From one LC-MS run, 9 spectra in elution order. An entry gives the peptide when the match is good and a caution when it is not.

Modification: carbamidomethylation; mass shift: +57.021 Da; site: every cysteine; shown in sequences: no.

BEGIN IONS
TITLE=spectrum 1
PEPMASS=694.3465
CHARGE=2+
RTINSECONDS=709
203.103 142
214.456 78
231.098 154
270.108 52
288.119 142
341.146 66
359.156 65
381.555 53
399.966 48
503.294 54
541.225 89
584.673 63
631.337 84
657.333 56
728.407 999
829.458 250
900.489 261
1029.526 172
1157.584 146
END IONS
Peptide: TEGAEATPGAQK[Lactyl]R (90%)
Chemical formula: C56H94N18O23 | Observed mass: 1386.678 Da | Order not shown by the fragments: T1-E2, P8-A10, Q11-R13
Assigned peaks: y3 at 503.294, y6 at 728.407, y7 at 829.458, y8 at 900.489, y9 at 1029.526, y11 at 1157.584, b2 at 231.098, b3 at 288.119, b4 at 359.156, b3-H2O at 270.108, b4-H2O at 341.146, b6-H2O at 541.225, a2 at 203.103

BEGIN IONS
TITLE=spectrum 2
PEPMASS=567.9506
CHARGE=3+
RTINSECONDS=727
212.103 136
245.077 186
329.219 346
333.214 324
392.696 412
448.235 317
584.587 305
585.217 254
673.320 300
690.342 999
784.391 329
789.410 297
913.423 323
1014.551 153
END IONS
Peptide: KK[Lactyl]PNEDEVNQDSVK (25%) / K[Lactyl]KPNEDEVNQDSVK (15%) / another sequence or form (60%)
Observed mass: 1700.830 Da
Assigned peaks, taking the likeliest candidate: y3 at 333.214, y6 at 690.342, y7 at 789.410, b2 at 329.219, b6 at 784.391, b6 2+ at 392.696, b7 at 913.423, y6-NH3 at 673.320, internal PN at 212.103, internal ED at 245.077, internal PNEDE at 585.217

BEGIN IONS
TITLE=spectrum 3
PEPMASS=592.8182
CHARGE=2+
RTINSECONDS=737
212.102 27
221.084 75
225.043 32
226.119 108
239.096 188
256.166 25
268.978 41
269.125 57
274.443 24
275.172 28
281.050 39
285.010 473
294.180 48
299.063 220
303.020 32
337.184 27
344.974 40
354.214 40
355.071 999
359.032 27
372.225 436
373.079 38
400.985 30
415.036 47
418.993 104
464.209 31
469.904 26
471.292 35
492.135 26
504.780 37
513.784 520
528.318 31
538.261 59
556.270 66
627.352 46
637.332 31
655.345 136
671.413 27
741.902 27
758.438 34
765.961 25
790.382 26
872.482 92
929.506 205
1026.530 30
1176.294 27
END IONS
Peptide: SAPGGGSK[Lactyl]VPQK (75%) / another sequence or form (25%)
Observed mass: 1183.622 Da
Assigned peaks: y2 at 275.172, y3 at 372.225, y4 at 471.292, y5 at 671.413, y6 at 758.438, y8 at 872.482, y9 at 929.506, y10 2+ at 513.784, y3-H2O at 354.214, y10-H2O 2+ at 504.780, internal PGG at 212.102, internal APG at 226.119, internal PGGG at 269.125, internal PGGGSK[Lactyl] at 556.270

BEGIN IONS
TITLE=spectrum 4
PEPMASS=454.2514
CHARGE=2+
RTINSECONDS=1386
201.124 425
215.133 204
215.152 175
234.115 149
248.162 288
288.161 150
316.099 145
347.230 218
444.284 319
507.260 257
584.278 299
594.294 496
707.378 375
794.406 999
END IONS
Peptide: ISLSCK[Lactyl]K (55%) / LSLSCK[Lactyl]K (30%) / ISLSCKK[Lactyl] (5%)
Observed mass: 906.488 Da
Assigned peaks, taking the likeliest candidate: y2 at 347.230, y3 at 507.260, y4 at 594.294, y5 at 707.378, y6 at 794.406, b2 at 201.124

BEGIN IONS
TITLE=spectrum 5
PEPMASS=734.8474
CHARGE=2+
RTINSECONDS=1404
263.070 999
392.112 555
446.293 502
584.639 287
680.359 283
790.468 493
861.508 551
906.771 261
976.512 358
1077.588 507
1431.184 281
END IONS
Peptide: M[Oxidation]DETDASSAVK[Lactyl]VK (85%) / another sequence or form (15%)
Chemical formula: C59H101N15O26S | Observed mass: 1467.680 Da | Order not shown by the fragments: M1-D2, S7-V10, K11-K13
Assigned peaks: y3 at 446.293, y7 at 790.468, y8 at 861.508, y9 at 976.512, y10 at 1077.588, b2 at 263.070, b3 at 392.112

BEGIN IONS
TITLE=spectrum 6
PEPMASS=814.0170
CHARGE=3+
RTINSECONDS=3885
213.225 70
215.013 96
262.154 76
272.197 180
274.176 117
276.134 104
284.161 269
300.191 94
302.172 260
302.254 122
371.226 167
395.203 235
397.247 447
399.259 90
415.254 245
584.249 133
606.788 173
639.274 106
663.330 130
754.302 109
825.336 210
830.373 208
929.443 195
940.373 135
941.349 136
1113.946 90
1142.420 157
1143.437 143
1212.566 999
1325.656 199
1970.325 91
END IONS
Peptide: K[Lactyl]VVDYSQFQESDDADEDYGR as its M+2 isotope (40%) / another sequence or form (60%)
Observed mass: 2439.029 Da (M+2 peak)
Assigned peaks: y3 at 395.203, y5 at 639.274, y6 at 754.302, y7 at 825.336, y8 at 940.373, y10 at 1142.420, b2 at 300.191, b3 at 399.259, a2 at 272.197

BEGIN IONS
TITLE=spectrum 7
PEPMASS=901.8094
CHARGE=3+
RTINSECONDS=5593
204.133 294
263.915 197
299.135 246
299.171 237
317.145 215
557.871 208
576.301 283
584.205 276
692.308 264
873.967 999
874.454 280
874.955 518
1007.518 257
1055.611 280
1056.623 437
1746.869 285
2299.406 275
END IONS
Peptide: TTNIELQGVPNDEVHPLLGVK[Lactyl]GDGK as its M+1 isotope (40%) / another sequence or form (60%)
Observed mass: 2702.406 Da (M+1 peak)
Assigned peaks: y2 at 204.133, y5 at 576.301, y10 at 1055.611, y16 at 1746.869, y16 2+ at 873.967, b3 at 317.145, y19-NH3 2+ at 1007.518, b3-H2O at 299.135, internal LQG at 299.171, y10 isotope at 1056.623

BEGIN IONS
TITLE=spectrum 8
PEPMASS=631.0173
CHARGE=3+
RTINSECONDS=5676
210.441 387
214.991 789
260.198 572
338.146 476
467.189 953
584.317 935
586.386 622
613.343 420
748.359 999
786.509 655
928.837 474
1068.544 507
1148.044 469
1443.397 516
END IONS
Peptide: EAHEPLAVADAK[Lactyl]LGGVIK as its M+1 isotope (40%) / another sequence or form (60%)
Observed mass: 1890.030 Da (M+1 peak)
Assigned peaks: y2 at 260.198, y6 at 586.386, y7 at 786.509, b3 at 338.146, b4 at 467.189, b7 at 748.359

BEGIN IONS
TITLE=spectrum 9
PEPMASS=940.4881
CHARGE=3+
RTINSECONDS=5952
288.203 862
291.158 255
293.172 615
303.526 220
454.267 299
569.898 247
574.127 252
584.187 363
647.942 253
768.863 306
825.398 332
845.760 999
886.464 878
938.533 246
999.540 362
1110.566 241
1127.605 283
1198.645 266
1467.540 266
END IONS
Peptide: IGIPGVK[Lactyl]M[Oxidation]EGGGAEVHAQLPSLEGDLR as its M+1 isotope (40%) / another sequence or form (60%)
Observed mass: 2818.442 Da (M+1 peak)
Assigned peaks: y2 at 288.203, y8 at 886.464, y9 at 999.540, y10 at 1127.605, y11 at 1198.645, y24 3+ at 845.760, internal PGVK[Lactyl] at 454.267

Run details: The material is from Homo sapiens. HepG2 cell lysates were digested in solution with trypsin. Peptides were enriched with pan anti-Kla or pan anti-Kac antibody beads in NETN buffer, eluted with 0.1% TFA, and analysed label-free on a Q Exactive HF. Sample conditions: strain: HepG2; material: cells; health: hepatoblastoma; genotype: wild type; extract: lysine lactylation peptide enrichment (pan anti-Kla). Digest: trypsin. How were the spectra acquired? On Q Exactive HF, using HCD.